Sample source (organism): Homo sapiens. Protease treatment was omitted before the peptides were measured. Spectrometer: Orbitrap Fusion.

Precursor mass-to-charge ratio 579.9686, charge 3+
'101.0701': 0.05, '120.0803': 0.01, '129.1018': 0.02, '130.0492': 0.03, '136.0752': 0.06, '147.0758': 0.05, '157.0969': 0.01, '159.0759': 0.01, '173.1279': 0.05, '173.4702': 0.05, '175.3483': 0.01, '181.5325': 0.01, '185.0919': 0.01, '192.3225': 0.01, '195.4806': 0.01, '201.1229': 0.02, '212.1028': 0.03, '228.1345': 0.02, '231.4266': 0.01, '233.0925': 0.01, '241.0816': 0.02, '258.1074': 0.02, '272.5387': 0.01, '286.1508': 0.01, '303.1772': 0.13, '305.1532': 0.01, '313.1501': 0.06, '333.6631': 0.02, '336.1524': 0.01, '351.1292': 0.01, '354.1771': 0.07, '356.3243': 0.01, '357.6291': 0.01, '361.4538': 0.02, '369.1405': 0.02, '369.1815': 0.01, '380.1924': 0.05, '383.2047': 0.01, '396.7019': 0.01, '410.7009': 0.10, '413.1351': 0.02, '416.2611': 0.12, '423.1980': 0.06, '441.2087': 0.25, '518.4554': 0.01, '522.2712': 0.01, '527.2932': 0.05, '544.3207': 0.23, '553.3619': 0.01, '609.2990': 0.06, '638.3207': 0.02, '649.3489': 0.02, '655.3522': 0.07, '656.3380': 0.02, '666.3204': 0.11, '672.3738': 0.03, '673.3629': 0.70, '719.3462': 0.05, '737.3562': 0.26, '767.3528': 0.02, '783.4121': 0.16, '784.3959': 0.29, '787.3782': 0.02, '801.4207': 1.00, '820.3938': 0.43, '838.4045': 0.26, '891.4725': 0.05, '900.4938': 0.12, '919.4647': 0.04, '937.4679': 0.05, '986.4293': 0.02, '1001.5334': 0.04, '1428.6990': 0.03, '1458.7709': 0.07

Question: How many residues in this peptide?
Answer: 17 residues in total.

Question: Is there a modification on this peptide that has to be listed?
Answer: None to report.

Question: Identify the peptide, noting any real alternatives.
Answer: SPGAQPAGATVQEQLRQ [98%]

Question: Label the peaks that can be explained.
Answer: 101.0701 -> immonium Q | 130.0492 -> y1-NH3 | 147.0758 -> y1 | 157.0969 -> a2 | 173.1279 -> int TV-CO | 185.0919 -> b2 | 201.1229 -> int TV | 228.1345 -> int VQ | 258.1074 -> int QE | 286.1508 -> y2-NH3 | 303.1772 -> y2 | 313.1501 -> b4 | 354.1771 -> int PGAQ | 416.2611 -> y3 | 423.1980 -> b5-H2O | 441.2087 -> b5 | 527.2932 -> y4-NH3 | 544.3207 -> y4 | 609.2990 -> b7 | 638.3207 -> a8 | 649.3489 -> y12^2 | 655.3522 -> y5-H2O | 656.3380 -> y5-NH3 | 666.3204 -> b8 | 673.3629 -> y5 | 719.3462 -> b9-H2O | 737.3562 -> b9 | 783.4121 -> y6-H2O | 784.3959 -> y6-NH3 | 801.4207 -> y6 | 820.3938 -> b10-H2O | 838.4045 -> b10 | 900.4938 -> y7 | 919.4647 -> b11-H2O | 937.4679 -> b11 | 1001.5334 -> y8

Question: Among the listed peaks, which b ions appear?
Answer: b2, b4, b5, b7, b8, b9, b10 and b11.

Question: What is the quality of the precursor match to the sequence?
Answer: By calculation the m/z is 579.9675, which means an error of +2.0 ppm.